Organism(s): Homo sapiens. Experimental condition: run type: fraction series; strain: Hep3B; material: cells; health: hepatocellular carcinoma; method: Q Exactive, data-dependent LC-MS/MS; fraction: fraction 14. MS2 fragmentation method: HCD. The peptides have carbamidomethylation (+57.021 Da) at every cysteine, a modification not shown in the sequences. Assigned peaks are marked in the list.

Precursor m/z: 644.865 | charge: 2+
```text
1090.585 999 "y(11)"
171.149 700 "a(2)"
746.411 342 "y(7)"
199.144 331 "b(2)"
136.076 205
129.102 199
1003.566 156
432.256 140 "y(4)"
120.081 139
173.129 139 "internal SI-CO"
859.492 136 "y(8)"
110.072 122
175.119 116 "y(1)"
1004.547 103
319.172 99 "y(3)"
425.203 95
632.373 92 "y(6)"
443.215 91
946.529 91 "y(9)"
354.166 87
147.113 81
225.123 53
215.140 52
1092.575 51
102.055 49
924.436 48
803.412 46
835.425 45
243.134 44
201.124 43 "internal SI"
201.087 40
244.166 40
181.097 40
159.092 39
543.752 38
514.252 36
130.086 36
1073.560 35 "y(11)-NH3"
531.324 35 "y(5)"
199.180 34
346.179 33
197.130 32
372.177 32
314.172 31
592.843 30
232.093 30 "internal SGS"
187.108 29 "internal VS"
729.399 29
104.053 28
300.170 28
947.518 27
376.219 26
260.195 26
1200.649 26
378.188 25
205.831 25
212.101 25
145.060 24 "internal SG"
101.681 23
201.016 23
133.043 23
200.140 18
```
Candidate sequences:
* VVSGSINTVLGSR | almost certain, 99%
Modifications: none | Formula: C54H97N17O19 | Protein: Perilipin-2 (PLIN2, Q99541)